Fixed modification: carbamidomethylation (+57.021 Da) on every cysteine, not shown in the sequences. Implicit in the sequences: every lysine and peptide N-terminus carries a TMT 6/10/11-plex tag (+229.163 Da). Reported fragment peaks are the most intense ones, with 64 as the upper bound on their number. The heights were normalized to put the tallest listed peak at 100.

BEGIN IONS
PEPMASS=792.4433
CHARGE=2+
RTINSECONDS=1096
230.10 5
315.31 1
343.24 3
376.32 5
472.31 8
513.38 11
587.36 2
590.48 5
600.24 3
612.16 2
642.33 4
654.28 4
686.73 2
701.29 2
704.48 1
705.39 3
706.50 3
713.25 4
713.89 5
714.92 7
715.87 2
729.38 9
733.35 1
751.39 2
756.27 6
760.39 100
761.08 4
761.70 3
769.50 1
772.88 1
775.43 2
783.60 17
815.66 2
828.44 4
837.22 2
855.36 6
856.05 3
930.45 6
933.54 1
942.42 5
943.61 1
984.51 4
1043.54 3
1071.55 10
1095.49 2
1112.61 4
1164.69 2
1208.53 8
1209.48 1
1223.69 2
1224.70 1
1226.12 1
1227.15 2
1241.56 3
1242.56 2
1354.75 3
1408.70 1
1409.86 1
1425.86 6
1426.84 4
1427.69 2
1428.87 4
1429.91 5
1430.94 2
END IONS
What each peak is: 376.32 (y1 +K) | 513.38 (y2 +H) | 642.33 (y3 +E) | 756.27 (y4 +N) | 855.36 (y5 +V) | 984.51 (y6 +E) | 1112.61 (y7 +Q) | 1241.56 (y8 +E) | 343.24 (b1 +L) | 472.31 (b2 +E) | 600.24 (b3 +Q) | 729.38 (b4 +E) | 828.44 (b5 +V) | 942.42 (b6 +N) | 1071.55 (b7 +E) | 1208.53 (b8 +H) | 1095.49 (y7-NH3) | 701.29 (a4) | 1043.54 (a7) | 783.60 (precursor-H2O 2+) | 943.61 (b6 isotope) | 1209.48 (b8 isotope) | 1242.56 (y8 isotope)
Potential peptides:
1. LEQEVNEHK (confidence 0.99)
Modified residues: only the fixed ones | Chemical formula: C63[13C]8H116N16[15N]2O22 | Calculated mass: 1582.8721 Da | Precursor error: -0.0 ppm | Matched intensity: 36% | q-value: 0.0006 | Observed mass: 1582.872 Da

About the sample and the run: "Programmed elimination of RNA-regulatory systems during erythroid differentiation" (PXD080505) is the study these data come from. The study's record names Homo sapiens and Mus musculus. Conditions of this sample: material: sorted blood reticulocytes; method: TMT multiplexed, SPS-MS3 with FAIMS; fraction: BPRP fraction 08. The peptides result from digestion with trypsin. Fragmentation used: CID. Fragment m/z values are accurate only to about 0.5.